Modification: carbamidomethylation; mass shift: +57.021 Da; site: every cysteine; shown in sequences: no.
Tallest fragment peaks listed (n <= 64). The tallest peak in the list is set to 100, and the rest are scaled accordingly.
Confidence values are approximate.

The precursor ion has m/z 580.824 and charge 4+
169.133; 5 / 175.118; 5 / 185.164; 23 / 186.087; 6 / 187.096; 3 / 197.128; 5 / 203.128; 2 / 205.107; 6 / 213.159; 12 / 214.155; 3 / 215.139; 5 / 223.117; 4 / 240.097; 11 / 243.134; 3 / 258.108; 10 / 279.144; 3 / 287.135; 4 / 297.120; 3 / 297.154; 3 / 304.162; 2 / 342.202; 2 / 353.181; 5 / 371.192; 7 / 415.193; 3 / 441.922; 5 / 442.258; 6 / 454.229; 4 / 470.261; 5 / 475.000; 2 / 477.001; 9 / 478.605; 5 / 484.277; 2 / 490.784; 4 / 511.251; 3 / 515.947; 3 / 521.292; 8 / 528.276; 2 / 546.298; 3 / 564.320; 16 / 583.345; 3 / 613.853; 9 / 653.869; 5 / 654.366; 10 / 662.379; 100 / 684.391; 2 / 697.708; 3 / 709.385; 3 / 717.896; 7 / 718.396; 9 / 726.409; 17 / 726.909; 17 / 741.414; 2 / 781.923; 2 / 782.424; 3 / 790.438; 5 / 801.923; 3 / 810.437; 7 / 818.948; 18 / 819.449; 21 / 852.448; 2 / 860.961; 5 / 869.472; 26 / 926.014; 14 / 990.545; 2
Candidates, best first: {"VLEQLTGQQPVFSKARYTVR": "very strong, 99%"}
Molecular formula: C104H170N30O30; Calculated monoisotopic mass: 2319.2699 Da; Bond coverage: 12 of 19; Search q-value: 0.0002; Protein: Large ribosomal subunit protein uL5 (RpL11, P46222); Taxon: Drosophila melanogaster
Ion assignments:
- 175.118: y1
- 490.784: y8^2+
- 564.320: y9^2+
- 613.853: y10^2+
- 662.379: y11^2+
- 441.922: y11^3+
- 726.409: y12^2+
- 790.438: y13^2+
- 818.948: y14^2+
- 546.298: y14^3+
- 926.014: y16^2+
- 213.159: b2
- 342.202: b3
- 470.261: b4
- 583.345: b5
- 684.391: b6
- 741.414: b7
- 869.472: b8
- 653.869: y11-NH3^2+
- 717.896: y12-NH3^2+
- 781.923: y13-NH3^2+
- 810.437: y14-NH3^2+
- 860.961: y15-NH3^2+
- 852.448: b8-NH3
- 185.164: a2
- 169.133: internal PV-CO
- 186.087: internal GQ
- 197.128: internal PV
- 215.139: internal LT
- 240.097: internal EQ-H2O
- 243.134: internal LE
- 258.108: internal EQ
- 287.135: internal TGQ
- 353.181: internal LEQ-H2O
- 371.192: internal LEQ
- 415.193: internal TGQQ
- 484.277: internal LEQL
- 442.258: y11^3+ isotope
- 718.396: y12-NH3^2+ isotope
- 726.909: y12^2+ isotope
- 782.424: y13-NH3^2+ isotope
- 819.449: y14^2+ isotope

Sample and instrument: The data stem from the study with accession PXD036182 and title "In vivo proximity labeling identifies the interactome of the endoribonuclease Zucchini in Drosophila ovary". Sample origin: Drosophila melanogaster. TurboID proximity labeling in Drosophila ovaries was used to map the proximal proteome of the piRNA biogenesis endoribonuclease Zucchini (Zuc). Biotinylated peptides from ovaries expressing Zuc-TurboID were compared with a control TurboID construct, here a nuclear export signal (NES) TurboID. Sample details: material: ovary; extract: streptavidin-enriched biotinylated peptides. enzyme=trypsin. The instrument was Orbitrap Eclipse, and the fragmentation method was HCD.